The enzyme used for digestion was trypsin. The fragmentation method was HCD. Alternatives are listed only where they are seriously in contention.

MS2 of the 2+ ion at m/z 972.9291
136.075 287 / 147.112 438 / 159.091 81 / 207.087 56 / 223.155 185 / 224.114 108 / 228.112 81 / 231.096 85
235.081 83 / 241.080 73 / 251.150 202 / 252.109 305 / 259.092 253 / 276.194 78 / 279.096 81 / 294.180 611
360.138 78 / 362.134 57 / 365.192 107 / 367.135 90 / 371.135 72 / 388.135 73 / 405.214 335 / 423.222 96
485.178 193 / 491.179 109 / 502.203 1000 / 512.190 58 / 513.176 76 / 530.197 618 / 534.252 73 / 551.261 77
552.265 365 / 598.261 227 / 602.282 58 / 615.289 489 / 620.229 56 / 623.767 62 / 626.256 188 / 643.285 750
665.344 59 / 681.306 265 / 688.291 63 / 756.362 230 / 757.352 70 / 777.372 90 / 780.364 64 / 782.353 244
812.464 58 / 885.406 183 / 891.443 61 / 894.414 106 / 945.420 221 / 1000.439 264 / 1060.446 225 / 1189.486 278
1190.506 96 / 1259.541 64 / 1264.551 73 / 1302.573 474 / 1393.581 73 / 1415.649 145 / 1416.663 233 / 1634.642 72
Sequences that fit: {"YDNHLLEDYTEEEFK": "almost certain"}
Error: +0.6 ppm
Matched intensity: 84%
Measured neutral mass: 1943.844 Da
Annotation: 136.075 = imm(Y); 147.112 = y1; 223.155 = HL-CO internal; 224.114 = NH-CO internal; 231.096 = TE internal; 241.080 = EE-H2O internal; 251.150 = HL internal; 252.109 = NH internal; 259.092 = EE internal; 279.096 = b2; 294.180 = y2; 360.138 = TEE internal; 365.192 = NHL internal; 367.135 = DNH internal; 388.135 = EEE internal; 405.214 = y3-H2O; 423.222 = y3; 502.203 = a4; 512.190 = b4-H2O; 513.176 = b4-NH3; 530.197 = b4; 534.252 = y4-H2O; 552.265 = y4; 615.289 = a5; 623.767 = b10-H2O++; 626.256 = b5-NH3; 643.285 = b5; 681.306 = y5; 688.291 = b11-H2O++; 756.362 = b6; 782.353 = y6; 885.406 = b7; 945.420 = y7; 1000.439 = b8; 1060.446 = y8; 1189.486 = y9; 1264.551 = b10; 1302.573 = y10; 1393.581 = b11; 1415.649 = y11; 1416.663 = y11 iso1; 1634.642 = b13-NH3